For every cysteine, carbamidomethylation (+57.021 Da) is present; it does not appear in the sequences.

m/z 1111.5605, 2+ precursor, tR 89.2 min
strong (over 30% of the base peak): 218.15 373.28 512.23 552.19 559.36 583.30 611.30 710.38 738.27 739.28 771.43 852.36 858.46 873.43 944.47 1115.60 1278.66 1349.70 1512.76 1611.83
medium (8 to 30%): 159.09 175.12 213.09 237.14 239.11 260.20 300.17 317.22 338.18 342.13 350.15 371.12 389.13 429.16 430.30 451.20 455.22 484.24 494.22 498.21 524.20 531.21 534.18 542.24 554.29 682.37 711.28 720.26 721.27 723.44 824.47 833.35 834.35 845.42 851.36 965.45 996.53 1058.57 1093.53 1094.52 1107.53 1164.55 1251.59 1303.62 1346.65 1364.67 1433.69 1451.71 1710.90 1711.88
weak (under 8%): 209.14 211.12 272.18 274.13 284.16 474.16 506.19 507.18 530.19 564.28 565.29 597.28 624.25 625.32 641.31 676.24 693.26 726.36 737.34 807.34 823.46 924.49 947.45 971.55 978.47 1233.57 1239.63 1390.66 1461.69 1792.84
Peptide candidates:
1. LCTHVVYAYGSLSPDELVAK (confidence 99%)
Calculated monoisotopic mass: 2221.1089 Da
Precursor mass error: -1.1 ppm
Share of listed intensity explained: 52%
Bonds covered: 13 of 19
From protein: Chitinase-related protein 1 (BmChiR1, Q9BLI6)
Position in protein: 665-684
Measured neutral mass: 2221.106 Da
Identified fragments: b5 at 611.30, b4 at 512.23, y15 at 1611.83, y14 at 1512.76, a5 at 583.30, y7 at 771.43, y13 at 1349.70, b8 at 944.47, y11 at 1115.60, y12 at 1278.66, b7 at 873.43, y8 at 858.46, y2 at 218.15, int. PDE at 342.13, a4 at 484.24, b13 at 1451.71, b9 at 1107.53, y3 at 317.22, int. PDEL at 455.22, y16 at 1710.90, int. THV at 338.18, b13-H2O at 1433.69, y4 at 430.30, int. PDELV at 554.29, y10 at 1058.57, b11 at 1251.59, b10 at 1164.55, b12-H2O at 1346.65, int. TH at 239.11, int. PD at 213.09, b4-H2O at 494.22, int. SPDE at 429.16, b12 at 1364.67, int. CTHV at 498.21, int. HV at 237.14, y9 at 971.55, b11-H2O at 1233.57, int. TH-CO at 211.12, b16 at 1792.84, int. PDELVA at 625.32, int. HV-CO at 209.14

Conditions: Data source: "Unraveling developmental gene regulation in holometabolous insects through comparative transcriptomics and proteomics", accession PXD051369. The sample is from Bombyx mori. Sample conditions: material: whole animal; time: pupa, day 3 post-pupation; stage: pupa. The sample was digested using trypsin. MS/MS on Orbitrap Exploris 480, fragmentation by HCD.